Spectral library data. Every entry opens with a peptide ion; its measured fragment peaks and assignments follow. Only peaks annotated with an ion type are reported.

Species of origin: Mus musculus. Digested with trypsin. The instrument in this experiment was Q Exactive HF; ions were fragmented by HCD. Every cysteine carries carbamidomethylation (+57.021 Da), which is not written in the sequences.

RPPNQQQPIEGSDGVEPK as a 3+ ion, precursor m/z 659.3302
{147.112, 81} <y1>; {226.153, 22} <y2-H2O>;
{244.165, 93} <y2>; {297.159, 29} <b5 2+>;
{352.674, 24} <b6-NH3 2+>; {355.197, 51} <y3-H2O>;
{361.191, 27} <b6 2+>; {416.705, 28} <b7-NH3 2+>;
{425.218, 35} <b7 2+>; {465.257, 51} <b4>;
{529.300, 35} <y5>; {593.315, 58} <b5>;
{693.378, 35} <a6>; {721.373, 84} <b6>;
{788.385, 53} <y8>; {821.438, 61} <a7>;
{832.407, 23} <b7-NH3>; {849.429, 100} <b7>;
{917.416, 51} <y9>; {1127.557, 48} <y11>
Chance of being right: 0.99